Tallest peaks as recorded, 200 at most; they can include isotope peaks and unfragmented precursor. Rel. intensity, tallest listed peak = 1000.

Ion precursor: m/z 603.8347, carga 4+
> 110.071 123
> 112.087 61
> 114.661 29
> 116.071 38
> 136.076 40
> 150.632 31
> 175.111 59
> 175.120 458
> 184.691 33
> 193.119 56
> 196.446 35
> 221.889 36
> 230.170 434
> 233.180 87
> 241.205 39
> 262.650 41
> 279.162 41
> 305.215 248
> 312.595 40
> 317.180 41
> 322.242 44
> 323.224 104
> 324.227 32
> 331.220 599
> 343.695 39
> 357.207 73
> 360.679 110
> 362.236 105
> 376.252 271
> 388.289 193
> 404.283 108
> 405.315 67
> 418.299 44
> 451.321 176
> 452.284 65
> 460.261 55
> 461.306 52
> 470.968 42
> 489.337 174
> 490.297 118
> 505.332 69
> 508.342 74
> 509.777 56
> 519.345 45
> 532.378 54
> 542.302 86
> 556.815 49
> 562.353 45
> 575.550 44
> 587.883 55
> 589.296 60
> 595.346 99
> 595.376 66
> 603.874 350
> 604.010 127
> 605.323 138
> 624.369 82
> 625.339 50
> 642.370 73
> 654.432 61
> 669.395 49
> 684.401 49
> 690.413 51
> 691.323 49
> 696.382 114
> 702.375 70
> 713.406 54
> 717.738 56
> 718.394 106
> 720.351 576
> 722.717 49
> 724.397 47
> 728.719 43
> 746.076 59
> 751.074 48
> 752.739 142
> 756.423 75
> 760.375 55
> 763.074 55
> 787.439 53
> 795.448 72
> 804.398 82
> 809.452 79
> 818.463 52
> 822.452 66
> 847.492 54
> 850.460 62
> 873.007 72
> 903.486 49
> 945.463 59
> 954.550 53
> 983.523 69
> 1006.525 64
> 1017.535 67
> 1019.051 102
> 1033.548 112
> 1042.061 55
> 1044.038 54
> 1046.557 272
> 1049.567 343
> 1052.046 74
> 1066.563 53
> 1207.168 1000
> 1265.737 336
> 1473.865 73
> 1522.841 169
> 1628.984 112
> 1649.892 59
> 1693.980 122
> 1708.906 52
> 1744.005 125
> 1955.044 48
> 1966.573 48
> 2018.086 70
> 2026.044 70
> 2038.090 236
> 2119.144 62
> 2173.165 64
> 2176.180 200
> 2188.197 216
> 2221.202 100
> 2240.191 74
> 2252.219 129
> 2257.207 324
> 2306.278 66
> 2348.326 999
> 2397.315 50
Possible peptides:
- [+304.2071]-GQDDLK[+304.2071]EQLAM[+15.9949]VERR 99%
Modified residues: a TMTpro tag on the N-terminus, a TMTpro tag on K6 and oxidation on M11
Intensity explained: 26%
Backbone bonds with an ion: 10 of 14
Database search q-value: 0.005
Species: Mus musculus
Observed mass: 2411.310 Da
Peaks accounted for: y2 331.220; b4 720.351; y1 175.120; b6 1265.737; intact tag 305.215; b8 1522.841; y12-CH4SO 1744.005; b2 490.297; y11-CH4SO 1628.984; b1 362.236; b14-NH3 2221.202; y4-NH3 542.302; b6-H2O(2+) 624.369; b9-H2O(2+) 809.452; y5-CH4SO 642.370; y14-NH3(2+) 1017.535; immonium R-NH3 112.087; y8(2+) 509.777; y6-NH3 760.375; y3 460.261; y6-CH4SO 713.406; y8-CH4SO 954.550; b9(2+) 818.463; int K[+304.2071]EQ 690.413

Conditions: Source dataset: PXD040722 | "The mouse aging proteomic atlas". The biological source of the sample is Mus musculus. Recorded for this sample: strain: C57BL/6J; genotype: wild type; mixed in run: ages 6, 15, 24 and 30 months. For digestion, trypsin was used. Spectra were acquired on Orbitrap Fusion Lumos.